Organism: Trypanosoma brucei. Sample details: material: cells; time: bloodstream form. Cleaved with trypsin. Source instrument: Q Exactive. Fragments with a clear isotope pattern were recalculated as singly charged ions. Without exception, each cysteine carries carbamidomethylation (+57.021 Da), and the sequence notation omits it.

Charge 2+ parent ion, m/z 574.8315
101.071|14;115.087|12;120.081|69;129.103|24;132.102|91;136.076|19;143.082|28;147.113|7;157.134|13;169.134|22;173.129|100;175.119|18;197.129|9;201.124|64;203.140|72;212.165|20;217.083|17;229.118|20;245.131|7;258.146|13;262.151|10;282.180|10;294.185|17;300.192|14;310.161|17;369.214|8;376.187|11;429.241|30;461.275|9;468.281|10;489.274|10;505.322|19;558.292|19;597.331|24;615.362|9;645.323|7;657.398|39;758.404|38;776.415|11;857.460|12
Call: TVVEFLSVAAL [0.99]
Mods: none | Chemical formula: C54H89N11O16 | Backbone bonds with an ion: 6 of 10 | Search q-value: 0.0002 | Source protein: Aminopeptidase (Tb11.02.1070, Q386F5) | Protein positions: 861-871 | Stretches of unproven order: T1-V2, F5-S7, V8-A9
Peak annotations: 115.087 (int(AA-CO)), 120.081 (immonium F), 132.102 (y1), 143.082 (int(AA)), 173.129 (a2), 201.124 (b2), 203.140 (y2), 229.118 (int(VE)), 258.146 (int(SVA)), 282.180 (b3-H2O), 300.192 (b3), 376.187 (int(VEF)), 429.241 (b4), 489.274 (int(VEFL)), 558.292 (b5-H2O), 758.404 (b7-H2O), 776.415 (b7)